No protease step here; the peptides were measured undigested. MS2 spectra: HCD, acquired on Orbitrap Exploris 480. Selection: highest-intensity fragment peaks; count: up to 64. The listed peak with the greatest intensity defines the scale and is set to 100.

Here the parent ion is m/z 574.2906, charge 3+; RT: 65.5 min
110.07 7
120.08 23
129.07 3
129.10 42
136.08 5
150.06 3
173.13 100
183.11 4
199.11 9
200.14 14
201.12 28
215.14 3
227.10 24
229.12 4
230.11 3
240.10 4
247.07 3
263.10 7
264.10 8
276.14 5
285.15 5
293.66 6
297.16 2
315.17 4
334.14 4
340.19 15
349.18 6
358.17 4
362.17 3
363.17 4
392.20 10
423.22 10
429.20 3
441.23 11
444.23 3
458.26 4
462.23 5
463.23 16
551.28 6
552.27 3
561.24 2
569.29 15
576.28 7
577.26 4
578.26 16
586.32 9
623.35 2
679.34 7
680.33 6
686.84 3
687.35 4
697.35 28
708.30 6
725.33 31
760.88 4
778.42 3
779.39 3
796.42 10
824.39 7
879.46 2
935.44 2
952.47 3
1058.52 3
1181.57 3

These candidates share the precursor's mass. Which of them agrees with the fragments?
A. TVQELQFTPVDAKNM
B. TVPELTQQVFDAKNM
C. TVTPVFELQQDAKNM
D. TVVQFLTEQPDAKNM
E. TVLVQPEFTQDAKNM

B, which is TVPELTQQVFDAKNM. The number of matched b and y ions is 7 for A, 12 for B, 7 for C, 7 for D and 7 for E.

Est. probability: 99%
Matched peaks: a2 = 173.13, y6 = 725.33, b2 = 201.12, internal PELTQQ = 697.35, internal PE = 227.10, imm F = 120.08, y5 = 578.26, y4 = 463.23, internal PELTQ = 569.29, internal PEL = 340.19, internal AK = 200.14, internal PELT = 441.23, y3 = 392.20, internal PE-28 = 199.11, y2 = 264.10, y7 = 824.39, internal FD = 263.10, y6-17 = 708.30, internal FDAK = 462.23, b2-18 = 183.11, internal FDA = 334.14, y6^2 = 363.17, internal TQQ = 358.17, internal DAK = 315.17, y13^2 = 760.88, internal LT = 215.14, y1 = 150.06, y2-17 = 247.07, internal TQ = 230.11, internal VFD = 362.17, y8 = 952.47, y10 = 1181.57, b6-18 = 623.35, b8-18 = 879.46, y8-17 = 935.44, y5-17 = 561.24